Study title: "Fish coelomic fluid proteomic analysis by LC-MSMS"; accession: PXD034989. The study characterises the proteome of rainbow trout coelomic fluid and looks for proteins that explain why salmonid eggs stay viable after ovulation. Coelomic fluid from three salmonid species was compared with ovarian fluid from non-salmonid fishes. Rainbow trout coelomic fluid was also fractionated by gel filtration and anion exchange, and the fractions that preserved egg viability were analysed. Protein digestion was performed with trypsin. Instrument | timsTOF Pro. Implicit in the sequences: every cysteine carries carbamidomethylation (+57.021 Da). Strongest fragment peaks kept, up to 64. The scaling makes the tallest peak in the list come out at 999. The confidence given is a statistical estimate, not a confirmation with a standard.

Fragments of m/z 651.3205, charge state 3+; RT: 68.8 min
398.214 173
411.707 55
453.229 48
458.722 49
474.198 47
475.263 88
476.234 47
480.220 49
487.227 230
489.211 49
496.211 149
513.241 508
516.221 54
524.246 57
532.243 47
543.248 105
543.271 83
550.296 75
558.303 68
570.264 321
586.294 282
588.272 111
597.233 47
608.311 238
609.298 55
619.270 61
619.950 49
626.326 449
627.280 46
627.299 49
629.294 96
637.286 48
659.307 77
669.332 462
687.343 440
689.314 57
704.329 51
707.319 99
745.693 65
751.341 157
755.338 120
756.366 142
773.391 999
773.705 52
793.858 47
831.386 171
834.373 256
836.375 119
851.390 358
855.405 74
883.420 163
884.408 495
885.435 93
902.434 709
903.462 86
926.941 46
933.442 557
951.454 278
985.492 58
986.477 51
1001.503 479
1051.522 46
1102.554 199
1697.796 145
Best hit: VPGFGQTYTVEFLDNHK
Confidence: 99%
Close rivals: -
PTMs: none; Molecular formula: C90H130N22O27; Theoretical neutral mass: 1950.9476 Da; Precursor error: -4.0 ppm; Explained intensity: 61%; Bonds covered: 10 of 16; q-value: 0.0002; Order not fixed by the main ion series: P2-Q6, N15-K17
Ion assignments:
| m/z | ion |
|---|---|
| 398.214 | y3 |
| 480.220 | LDNH internal |
| 487.227 | PGFGQ internal |
| 496.211 | y4-NH3 |
| 513.241 | y4 |
| 543.271 | y9-NH3++ |
| 558.303 | a6 |
| 586.294 | b6 |
| 588.272 | PGFGQT internal |
| 608.311 | y5-H2O |
| 609.298 | y5-NH3 |
| 626.326 | y5 |
| 669.332 | b7-H2O |
| 687.343 | b7 |
| 756.366 | y6-NH3 |
| 773.391 | y6 |
| 902.434 | y7 |
| 926.941 | y16++ |
| 933.442 | b9-H2O |
| 951.454 | b9 |
| 1001.503 | y8 |
| 1102.554 | y9 |